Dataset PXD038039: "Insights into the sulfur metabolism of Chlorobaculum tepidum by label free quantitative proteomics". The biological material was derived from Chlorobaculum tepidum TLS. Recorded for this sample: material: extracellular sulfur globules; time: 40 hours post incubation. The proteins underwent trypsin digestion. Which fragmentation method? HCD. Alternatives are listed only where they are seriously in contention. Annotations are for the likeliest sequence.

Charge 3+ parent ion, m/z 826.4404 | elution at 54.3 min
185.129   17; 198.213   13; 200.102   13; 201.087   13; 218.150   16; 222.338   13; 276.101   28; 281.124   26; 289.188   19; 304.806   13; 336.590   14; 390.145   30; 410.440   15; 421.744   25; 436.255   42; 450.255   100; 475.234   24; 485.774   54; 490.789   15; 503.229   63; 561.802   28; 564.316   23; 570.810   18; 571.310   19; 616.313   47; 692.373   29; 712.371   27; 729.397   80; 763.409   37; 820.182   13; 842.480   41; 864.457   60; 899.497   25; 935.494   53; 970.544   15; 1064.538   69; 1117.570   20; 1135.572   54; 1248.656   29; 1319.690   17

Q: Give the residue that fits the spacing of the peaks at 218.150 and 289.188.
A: The peaks are 71.038 apart, matching alanine (A) with residue mass 71.037.

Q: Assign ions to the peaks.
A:
| m/z | ion |
|---|---|
| 185.129 | internal AI |
| 200.102 | internal AQ |
| 201.087 | internal AE |
| 218.150 | y2 |
| 276.101 | b2 |
| 289.188 | y3 |
| 390.145 | b3 |
| 436.255 | y4 |
| 475.234 | a4 |
| 503.229 | b4 |
| 564.316 | y5 |
| 616.313 | b5 |
| 692.373 | y6 |
| 712.371 | b6-NH3 |
| 729.397 | b6 |
| 763.409 | y7 |
| 842.480 | b7 |
| 864.457 | y8 |
| 899.497 | b8 |
| 935.494 | y9 |
| 970.544 | b9 |
| 1064.538 | y10 |
| 1117.570 | y11-H2O |
| 1135.572 | y11 |
| 1248.656 | y12 |
| 1319.690 | y13 |

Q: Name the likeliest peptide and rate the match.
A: M[Oxidation]QNILIIGATSAIAEATAQQFAAK
Certainty: 99%

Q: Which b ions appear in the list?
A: b2, b3, b4, b5, b6, b7, b8 and b9.

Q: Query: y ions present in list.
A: y2, y3, y4, y5, y6, y7, y8, y9, y10, y11, y12 and y13.

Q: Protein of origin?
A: Oxidoreductase, short-chain dehydrogenase/reductase family (CT0169, Q8KG01), residues 1 to 24.